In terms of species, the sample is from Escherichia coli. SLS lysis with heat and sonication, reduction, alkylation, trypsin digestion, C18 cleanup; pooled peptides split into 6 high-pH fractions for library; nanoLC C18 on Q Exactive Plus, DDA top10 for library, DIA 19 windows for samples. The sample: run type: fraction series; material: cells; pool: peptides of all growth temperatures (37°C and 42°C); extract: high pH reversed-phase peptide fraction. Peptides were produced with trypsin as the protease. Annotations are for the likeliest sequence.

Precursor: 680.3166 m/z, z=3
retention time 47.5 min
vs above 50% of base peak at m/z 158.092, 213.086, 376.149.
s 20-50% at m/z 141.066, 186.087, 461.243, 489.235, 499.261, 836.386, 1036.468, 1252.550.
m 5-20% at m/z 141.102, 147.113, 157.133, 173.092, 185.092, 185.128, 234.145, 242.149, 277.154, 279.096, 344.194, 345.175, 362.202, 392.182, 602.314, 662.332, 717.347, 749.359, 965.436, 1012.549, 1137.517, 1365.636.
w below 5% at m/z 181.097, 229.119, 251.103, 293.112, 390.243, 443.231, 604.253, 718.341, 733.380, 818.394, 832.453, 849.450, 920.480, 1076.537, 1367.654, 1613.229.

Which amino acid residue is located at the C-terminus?
Lysine, written K.

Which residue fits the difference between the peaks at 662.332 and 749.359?
Here the gap is 87.027, a match for serine (S) with its residue mass of 87.032.

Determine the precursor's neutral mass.
Mass (neutral) 2037.928 Da, computed as (m/z − 1.00728) × 3.

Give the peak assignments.
  147.113 y1 +K
  234.145 y2 +S
  362.202 y3 +Q
  499.261 y4 +H
  662.332 y5 +Y
  749.359 y6 +S
  836.386 y7 +S
  965.436 y8 +E
  1036.468 y9 +A
  1137.517 y10 +T
  1252.550 y11 +D
  1365.636 y12 +L
  186.087 b2 +NA
  344.194 y3-H2O
  345.175 y3-NH3
  173.092 y3-NH3++
  818.394 y7-H2O
  158.092 a2
  185.092 int. PD-CO
  213.086 int. PD
  229.119 int. LD
  251.103 int. SY
  277.154 int. YL
  279.096 int. DY
  376.149 int. PDY
  392.182 int. DYL
  489.235 int. PDYL
  717.347 int. PDYLLD

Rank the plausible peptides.
NAPDYLLDTAESSYHQSK 99%

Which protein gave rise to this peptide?
Guanine deaminase (guaD, P76641), residues 173 to 190.